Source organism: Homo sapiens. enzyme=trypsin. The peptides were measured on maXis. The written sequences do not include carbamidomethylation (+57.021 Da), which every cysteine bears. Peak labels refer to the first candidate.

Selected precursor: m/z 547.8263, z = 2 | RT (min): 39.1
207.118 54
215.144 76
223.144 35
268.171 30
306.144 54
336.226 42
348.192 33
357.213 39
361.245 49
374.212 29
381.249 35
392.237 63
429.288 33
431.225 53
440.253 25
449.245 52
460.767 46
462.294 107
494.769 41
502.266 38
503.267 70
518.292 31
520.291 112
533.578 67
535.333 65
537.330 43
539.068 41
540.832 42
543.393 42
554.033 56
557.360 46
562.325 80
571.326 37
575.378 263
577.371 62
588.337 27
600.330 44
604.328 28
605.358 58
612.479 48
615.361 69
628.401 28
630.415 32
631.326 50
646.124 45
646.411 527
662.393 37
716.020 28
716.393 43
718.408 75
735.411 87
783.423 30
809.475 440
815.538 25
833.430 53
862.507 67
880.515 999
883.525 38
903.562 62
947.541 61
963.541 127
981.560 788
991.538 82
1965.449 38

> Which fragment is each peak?
* 361.245 = y_3
* 462.294 = y_4
* 575.378 = y_5
* 646.411 = y_6
* 809.475 = y_7
* 880.515 = y_8
* 981.560 = y_9
* 449.245 = b_4
* 557.360 = y_5-18
* 628.401 = y_6-18
* 862.507 = y_8-18
* 963.541 = y_9-18
* 431.225 = b_4-18
* 502.266 = b_5-18
* 615.361 = b_6-18
* 716.393 = b_7-18
* 306.144 = internal AYA
* 348.192 = internal YAL

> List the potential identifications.
1. ITAYALTLTK | 0.99

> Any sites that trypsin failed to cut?
Missed sites: 0.

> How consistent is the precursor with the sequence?
The calculated m/z is 547.8264, so the error is -0.2 ppm.

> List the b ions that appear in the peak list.
b4.

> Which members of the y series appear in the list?
y3, y4, y5, y6, y7, y8 and y9.